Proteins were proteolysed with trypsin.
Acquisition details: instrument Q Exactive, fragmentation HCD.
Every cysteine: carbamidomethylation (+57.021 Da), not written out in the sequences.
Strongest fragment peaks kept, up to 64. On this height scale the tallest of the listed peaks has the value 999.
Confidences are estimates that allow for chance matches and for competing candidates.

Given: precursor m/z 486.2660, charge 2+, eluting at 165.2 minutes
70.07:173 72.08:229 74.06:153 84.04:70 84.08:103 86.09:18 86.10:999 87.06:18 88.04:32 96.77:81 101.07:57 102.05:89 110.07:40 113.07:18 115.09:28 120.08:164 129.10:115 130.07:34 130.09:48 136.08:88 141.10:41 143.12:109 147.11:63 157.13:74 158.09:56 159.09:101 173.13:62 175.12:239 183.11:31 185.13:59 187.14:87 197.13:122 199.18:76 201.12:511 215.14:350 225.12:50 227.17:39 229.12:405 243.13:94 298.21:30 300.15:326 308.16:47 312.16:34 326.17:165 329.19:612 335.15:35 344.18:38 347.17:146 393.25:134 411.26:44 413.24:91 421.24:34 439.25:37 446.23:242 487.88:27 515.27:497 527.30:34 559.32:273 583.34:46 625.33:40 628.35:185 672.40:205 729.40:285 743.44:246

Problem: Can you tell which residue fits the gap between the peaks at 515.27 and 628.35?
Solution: Delta = 113.08; match: leucine or isoleucine (L/I) (residue mass 113.08).

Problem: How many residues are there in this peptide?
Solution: Residue count: 8.

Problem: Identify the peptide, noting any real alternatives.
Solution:
1. ELTLWPGR, probability 99%

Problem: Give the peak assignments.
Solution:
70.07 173 P immonium
72.08 229 n/a
74.06 153 T immonium
84.04 70 E-H2O immonium
84.08 103 n/a
86.09 18 n/a
86.10 999 L/I immonium
87.06 18 n/a
88.04 32 n/a
96.77 81 n/a
101.07 57 n/a
102.05 89 a1
110.07 40 n/a
113.07 18 n/a
115.09 28 n/a
120.08 164 n/a
129.10 115 n/a
130.07 34 n/a
130.09 48 n/a
136.08 88 n/a
141.10 41 n/a
143.12 109 n/a
147.11 63 n/a
157.13 74 n/a
158.09 56 y1-NH3
159.09 101 W immonium
173.13 62 n/a
175.12 239 y1
183.11 31 n/a
185.13 59 n/a
187.14 87 n/a
197.13 122 n/a
199.18 76 n/a
201.12 511 n/a
215.14 350 a2
225.12 50 b2-H2O
227.17 39 n/a
229.12 405 n/a
243.13 94 b2
298.21 30 n/a
300.15 326 n/a
308.16 47 n/a
312.16 34 y3-NH3
326.17 165 b3-H2O
329.19 612 y3
335.15 35 n/a
344.18 38 b3
347.17 146 n/a
393.25 134 n/a
411.26 44 n/a
413.24 91 y7-NH3²⁺
421.24 34 n/a
439.25 37 b4-H2O
446.23 242 n/a
487.88 27 n/a
515.27 497 y4
527.30 34 n/a
559.32 273 n/a
583.34 46 n/a
625.33 40 b5-H2O
628.35 185 y5
672.40 205 n/a
729.40 285 y6
743.44 246 n/a

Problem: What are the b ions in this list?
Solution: b2 and b3.